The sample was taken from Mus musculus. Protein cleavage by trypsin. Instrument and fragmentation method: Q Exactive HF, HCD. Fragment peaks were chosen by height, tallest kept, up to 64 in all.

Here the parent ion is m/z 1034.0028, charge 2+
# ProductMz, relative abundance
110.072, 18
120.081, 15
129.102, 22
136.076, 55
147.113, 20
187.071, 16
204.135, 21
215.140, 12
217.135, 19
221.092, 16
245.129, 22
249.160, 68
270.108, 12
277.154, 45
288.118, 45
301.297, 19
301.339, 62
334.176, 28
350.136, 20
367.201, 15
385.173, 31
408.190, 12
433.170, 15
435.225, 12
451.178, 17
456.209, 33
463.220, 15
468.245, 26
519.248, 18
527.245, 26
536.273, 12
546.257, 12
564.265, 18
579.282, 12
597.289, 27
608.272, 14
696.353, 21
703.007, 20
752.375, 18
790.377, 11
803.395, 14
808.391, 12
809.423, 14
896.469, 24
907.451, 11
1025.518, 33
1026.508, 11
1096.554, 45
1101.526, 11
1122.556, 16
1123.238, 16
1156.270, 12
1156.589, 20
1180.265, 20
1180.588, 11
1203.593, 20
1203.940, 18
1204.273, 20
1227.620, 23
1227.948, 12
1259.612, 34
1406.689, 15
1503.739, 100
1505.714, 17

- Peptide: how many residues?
  18 amino acid residues.

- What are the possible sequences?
  LYGETPFYAESLVETYGK
Match confidence: 99%

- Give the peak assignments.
  147.113 (y1) | 204.135 (y2) | 367.201 (y3) | 468.245 (y4) | 597.289 (y5) | 696.353 (y6) | 896.469 (y8) | 1025.518 (y9) | 1096.554 (y10) | 1259.612 (y11) | 1406.689 (y12) | 1503.739 (y13) | 752.375 (y13++) | 277.154 (b2) | 334.176 (b3) | 463.220 (b4) | 564.265 (b5) | 808.391 (b7) | 129.102 (y1-H2O) | 579.282 (y5-H2O) | 546.257 (b5-H2O) | 790.377 (b7-H2O) | 249.160 (a2) | 435.225 (a4) | 536.273 (a5) | 187.071 (internal-GE) | 217.135 (internal-PF-CO) | 221.092 (internal-YG) | 245.129 (internal-PF) | 270.108 (internal-GET-H2O) | 288.118 (internal-GET) | 350.136 (internal-YGE) | 385.173 (internal-GETP) | 408.190 (internal-PFY) | 608.272 (internal-PFYAE) | 120.081 (Imm-F) | 136.076 (Imm-Y)

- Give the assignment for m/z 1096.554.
  m/z 1096.554 is assigned as y10, that is, the last 10 residues (AESLVETYGK), charge 1+.

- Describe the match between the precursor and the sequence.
  theoretical_mz=1034.0015; error=+1.3 ppm.

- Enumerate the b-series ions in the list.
  b2, b3, b4, b5 and b7.

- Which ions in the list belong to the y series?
  y1, y2, y3, y4, y5, y6, y8, y9, y10, y11, y12 and y13.